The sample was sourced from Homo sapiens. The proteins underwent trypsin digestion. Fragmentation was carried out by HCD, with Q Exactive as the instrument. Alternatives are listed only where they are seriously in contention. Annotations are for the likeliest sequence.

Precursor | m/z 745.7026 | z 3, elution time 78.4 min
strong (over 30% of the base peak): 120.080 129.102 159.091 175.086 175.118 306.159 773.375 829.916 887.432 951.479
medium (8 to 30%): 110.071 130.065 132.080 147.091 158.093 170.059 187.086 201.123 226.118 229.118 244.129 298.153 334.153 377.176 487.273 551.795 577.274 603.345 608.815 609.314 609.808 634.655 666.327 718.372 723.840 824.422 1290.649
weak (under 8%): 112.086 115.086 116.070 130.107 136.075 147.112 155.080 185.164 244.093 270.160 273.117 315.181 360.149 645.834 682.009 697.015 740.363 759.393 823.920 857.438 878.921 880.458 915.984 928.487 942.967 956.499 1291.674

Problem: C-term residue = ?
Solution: Arginine (R)

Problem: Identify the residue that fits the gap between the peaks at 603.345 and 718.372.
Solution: That is a gap of 115.027, so it matches aspartate (D) (residue mass 115.027).

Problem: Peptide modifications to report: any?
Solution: No reportable modification.

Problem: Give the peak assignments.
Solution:
m/z 175.118: y1
m/z 377.176: y3
m/z 603.345: y5
m/z 718.372: y6
m/z 487.273: y8++
m/z 551.795: y9++
m/z 608.815: y10++
m/z 666.327: y11++
m/z 723.840: y12++
m/z 773.375: y13++
m/z 829.916: y14++
m/z 887.432: y15++
m/z 951.479: y16++
m/z 634.655: y16+++
m/z 334.153: b2
m/z 577.274: b4
m/z 158.093: y1-NH3
m/z 273.117: y2-NH3
m/z 360.149: y3-NH3
m/z 857.438: y7-NH3
m/z 878.921: y15-NH3++
m/z 942.967: y16-NH3++
m/z 306.159: a2
m/z 201.123: IS internal
m/z 229.118: DI internal
m/z 244.093: NE internal
m/z 244.129: KD internal
m/z 315.181: WK internal
m/z 112.086: immonium R-NH3
m/z 120.080: immonium F
m/z 159.091: immonium W
m/z 609.314: y10++ M+1

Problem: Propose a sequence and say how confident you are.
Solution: FWKDIVDDNEVRDLISDR - 98%